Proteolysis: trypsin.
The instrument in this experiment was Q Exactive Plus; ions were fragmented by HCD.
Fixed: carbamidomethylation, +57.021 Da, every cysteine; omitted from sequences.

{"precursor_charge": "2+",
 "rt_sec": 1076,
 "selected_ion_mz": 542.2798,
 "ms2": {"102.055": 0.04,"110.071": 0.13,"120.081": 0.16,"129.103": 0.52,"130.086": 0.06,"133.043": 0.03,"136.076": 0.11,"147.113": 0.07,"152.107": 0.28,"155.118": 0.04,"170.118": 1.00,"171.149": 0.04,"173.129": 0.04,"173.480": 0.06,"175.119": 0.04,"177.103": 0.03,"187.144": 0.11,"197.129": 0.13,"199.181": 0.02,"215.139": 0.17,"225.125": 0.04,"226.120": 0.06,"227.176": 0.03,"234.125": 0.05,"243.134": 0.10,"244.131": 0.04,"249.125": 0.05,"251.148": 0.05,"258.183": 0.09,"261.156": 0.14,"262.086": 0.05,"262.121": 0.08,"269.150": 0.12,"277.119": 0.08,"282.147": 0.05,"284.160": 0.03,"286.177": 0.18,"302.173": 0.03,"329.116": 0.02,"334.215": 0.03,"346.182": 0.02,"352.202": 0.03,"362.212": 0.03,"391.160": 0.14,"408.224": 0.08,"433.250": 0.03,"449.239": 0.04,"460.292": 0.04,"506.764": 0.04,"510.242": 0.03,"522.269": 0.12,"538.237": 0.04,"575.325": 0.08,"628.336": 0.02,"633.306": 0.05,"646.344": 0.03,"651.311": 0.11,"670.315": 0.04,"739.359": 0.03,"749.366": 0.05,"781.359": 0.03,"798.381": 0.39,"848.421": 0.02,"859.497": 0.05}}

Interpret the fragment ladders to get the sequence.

The precursor appears at m/z 542.2798 with charge 2+; its neutral mass is 1082.545 Da.

Start at 19.018 (water plus a proton) and follow the y series from the C-terminus:
y1 147.113: +128.095 = K
y2 261.156: +114.043 = N
y3 408.224: +147.068 = F
y4 522.269: +114.045 = N
y5 651.311: +129.042 = E
y6 798.381: +147.070 = F
The gap from the last y ion to the whole peptide (MH+) is 285.17, which corresponds to an open gap

b series read N-terminus first; origin at a proton (1.007):
b 286.177: +285.170 = an open gap
b 433.250: +147.073 = F

What the steps support is [285.170]FENFNK; they leave the rest open.

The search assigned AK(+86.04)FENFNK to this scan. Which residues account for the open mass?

285.170: AK(+86.04), 285.169 by calculation
Total: 1082.540 Da calculated, 1082.545 Da from the precursor.

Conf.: good
Fragment assignments:
* 102.055 = immonium E
* 120.081 = immonium F
* 129.103 = y_1-H2O
* 130.086 = y_1-NH3
* 147.113 = y_1
* 244.131 = y_2-NH3
* 258.183 = a_2
* 261.156 = y_2
* 269.150 = b_2-NH3
* 286.177 = b_2
* 391.160 = FEN internal
* 408.224 = y_3
* 433.250 = b_3
* 506.764 = y_7++
* 522.269 = y_4
* 633.306 = y_5-H2O
* 651.311 = y_5
* 781.359 = y_6-NH3
* 798.381 = y_6